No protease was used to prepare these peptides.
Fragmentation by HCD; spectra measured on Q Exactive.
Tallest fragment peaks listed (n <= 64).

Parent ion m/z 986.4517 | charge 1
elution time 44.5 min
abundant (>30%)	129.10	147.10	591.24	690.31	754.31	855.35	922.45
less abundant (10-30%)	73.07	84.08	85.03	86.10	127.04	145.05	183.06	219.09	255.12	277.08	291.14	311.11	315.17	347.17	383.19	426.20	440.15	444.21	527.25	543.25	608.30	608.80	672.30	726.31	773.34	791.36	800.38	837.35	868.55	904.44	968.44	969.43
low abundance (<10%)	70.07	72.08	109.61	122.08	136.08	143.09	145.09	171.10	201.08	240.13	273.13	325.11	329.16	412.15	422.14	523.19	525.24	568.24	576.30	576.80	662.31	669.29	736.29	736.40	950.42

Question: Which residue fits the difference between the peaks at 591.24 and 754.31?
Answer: The difference is 163.07, which corresponds to tyrosine (Y), residue mass 163.06.

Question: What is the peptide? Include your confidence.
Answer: GEKEM[+15.9949]YTL (confident)

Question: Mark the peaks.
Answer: 84.08 (imm(K-NH3)); 86.10 (imm(L/I)); 136.08 (imm(Y)); 315.17 (b(3)); 412.15 (internal M[+15.9949]YT); 422.14 (internal EM[+15.9949]Y-H2O); 426.20 (b(4)-H2O); 440.15 (internal EM[+15.9949]Y); 444.21 (b(4)); 525.24 (y(4)-H2O); 527.25 (b(5)-CH4SO); 543.25 (y(4)); 568.24 (internal KEM[+15.9949]Y); 591.24 (b(5)); 672.30 (y(5)); 690.31 (b(6)-CH4SO); 726.31 (a(6)); 736.29 (b(6)-H2O); 754.31 (b(6)); 791.36 (b(7)-CH4SO); 800.38 (y(6)); 837.35 (b(7)-H2O); 855.35 (b(7)); 922.45 (precursor-CH4SO); 968.44 (precursor-H2O); 969.43 (precursor-NH3)

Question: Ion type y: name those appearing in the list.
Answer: y4, y5 and y6.

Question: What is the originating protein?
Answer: Actin-related protein 2/3 complex subunit 3 (ARPC3, O15145), residues 91 to 98.

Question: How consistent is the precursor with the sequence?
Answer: With a calculated m/z of 986.4499, the error comes to +1.8 ppm.